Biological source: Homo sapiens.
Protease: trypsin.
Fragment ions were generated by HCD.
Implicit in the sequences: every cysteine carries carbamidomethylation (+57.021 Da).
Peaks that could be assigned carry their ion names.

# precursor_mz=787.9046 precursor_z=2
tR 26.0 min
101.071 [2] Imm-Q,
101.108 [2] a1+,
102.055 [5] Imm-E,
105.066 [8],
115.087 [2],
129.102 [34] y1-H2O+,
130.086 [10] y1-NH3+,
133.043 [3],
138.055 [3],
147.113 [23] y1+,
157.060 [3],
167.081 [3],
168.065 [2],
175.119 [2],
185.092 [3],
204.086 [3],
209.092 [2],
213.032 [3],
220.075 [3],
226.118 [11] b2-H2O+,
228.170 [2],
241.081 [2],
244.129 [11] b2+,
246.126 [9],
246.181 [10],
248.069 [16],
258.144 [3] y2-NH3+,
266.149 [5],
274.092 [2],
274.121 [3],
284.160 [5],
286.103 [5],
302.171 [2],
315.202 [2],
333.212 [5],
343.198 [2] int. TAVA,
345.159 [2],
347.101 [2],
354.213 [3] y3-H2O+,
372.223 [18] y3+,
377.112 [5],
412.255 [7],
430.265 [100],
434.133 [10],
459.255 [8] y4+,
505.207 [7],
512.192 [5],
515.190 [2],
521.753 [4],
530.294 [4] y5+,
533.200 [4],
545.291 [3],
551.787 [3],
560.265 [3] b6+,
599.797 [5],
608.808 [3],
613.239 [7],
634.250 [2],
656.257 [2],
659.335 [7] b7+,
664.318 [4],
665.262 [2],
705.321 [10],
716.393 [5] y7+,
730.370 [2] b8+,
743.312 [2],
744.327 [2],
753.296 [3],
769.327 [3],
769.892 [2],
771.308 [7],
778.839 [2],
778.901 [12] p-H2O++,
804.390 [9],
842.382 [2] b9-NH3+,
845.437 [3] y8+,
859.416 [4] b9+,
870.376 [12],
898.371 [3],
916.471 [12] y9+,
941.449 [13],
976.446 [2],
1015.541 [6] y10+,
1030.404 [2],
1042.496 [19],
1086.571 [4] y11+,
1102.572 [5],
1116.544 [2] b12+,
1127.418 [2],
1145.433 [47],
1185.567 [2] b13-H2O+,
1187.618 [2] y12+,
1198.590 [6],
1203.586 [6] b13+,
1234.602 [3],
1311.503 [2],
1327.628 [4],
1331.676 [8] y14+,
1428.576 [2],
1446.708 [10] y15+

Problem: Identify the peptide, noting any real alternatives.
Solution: KN(deam)GSTAVAESVASPQK
Posterior probability: 99%
Also possible: nothing close

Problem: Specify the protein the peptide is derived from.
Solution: TP53-binding protein 1 (TP53BP1, Q12888), residues 1016 to 1031.